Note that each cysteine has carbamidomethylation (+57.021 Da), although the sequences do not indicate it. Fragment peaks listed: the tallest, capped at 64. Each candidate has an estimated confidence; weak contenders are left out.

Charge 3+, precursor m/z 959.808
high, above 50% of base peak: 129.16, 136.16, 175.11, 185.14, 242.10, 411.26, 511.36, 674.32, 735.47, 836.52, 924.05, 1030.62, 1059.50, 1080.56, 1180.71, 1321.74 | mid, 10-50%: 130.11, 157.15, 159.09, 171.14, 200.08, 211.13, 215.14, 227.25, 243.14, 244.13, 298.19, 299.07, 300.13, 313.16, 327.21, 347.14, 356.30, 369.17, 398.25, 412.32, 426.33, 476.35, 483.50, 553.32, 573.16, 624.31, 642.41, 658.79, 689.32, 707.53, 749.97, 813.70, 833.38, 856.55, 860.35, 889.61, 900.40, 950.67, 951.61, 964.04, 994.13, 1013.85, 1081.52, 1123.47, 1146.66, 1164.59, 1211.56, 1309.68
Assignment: GPSLEASM[+15.9949]SYYLIQQIEDTPNIHVR
Probability correct: 90%
Calculated mass: 2876.4015 Da; Cleavages seen: 10 of 24; Residues whose order the peaks leave open: G1-S3, L4-S7, M8-L12, I13-Q14, Q15-I16, P20-I22, H23-V24
Annotated peaks:
136.16	imm Y
157.15	y1-H2O
175.11	y1
242.10	b3
411.26	y3
642.41	b7
658.79	b12++
735.47	y6
836.52	y7
964.04	b17++
1080.56	y9
1081.52	y9 M+1
1321.74	y11

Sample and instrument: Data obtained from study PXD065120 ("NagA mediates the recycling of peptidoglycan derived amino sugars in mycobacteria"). Biological source: Mycolicibacterium smegmatis. The sample: material: whole cells; medium: Middlebrook 7H9; time: mid-exponential phase (OD600 0.8); genotype: wild type. Protease: trypsin. Run on Orbitrap Fusion. Fragment m/z values are accurate only to about 0.5.